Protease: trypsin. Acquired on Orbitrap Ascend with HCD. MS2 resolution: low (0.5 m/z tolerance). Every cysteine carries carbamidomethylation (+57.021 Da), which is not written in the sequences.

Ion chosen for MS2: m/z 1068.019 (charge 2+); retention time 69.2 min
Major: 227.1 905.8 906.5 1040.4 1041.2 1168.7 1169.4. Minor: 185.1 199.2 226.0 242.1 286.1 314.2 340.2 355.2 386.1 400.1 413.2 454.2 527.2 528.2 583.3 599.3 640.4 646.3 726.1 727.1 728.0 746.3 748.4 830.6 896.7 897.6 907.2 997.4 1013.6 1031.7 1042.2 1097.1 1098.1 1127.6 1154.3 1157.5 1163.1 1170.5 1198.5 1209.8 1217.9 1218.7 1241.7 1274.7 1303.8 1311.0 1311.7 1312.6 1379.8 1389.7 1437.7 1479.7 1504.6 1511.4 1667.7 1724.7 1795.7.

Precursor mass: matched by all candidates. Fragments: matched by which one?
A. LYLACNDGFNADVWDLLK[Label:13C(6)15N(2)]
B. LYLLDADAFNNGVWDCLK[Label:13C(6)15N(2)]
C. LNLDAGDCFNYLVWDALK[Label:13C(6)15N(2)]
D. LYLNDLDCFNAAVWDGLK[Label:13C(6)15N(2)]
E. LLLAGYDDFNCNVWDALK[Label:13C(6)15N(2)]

Best fit: E

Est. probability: 99%
What each peak is: 199.2 a2 | 227.1 b2 | 340.2 b3 | 454.2 y4 | 640.4 y5 | 746.3 b7 | 1013.6 y8 | 1127.6 y9 | 1274.7 y10 | 1389.7 y11 | 1504.6 y12 | 1667.7 y13 | 1724.7 y14 | 1795.7 y15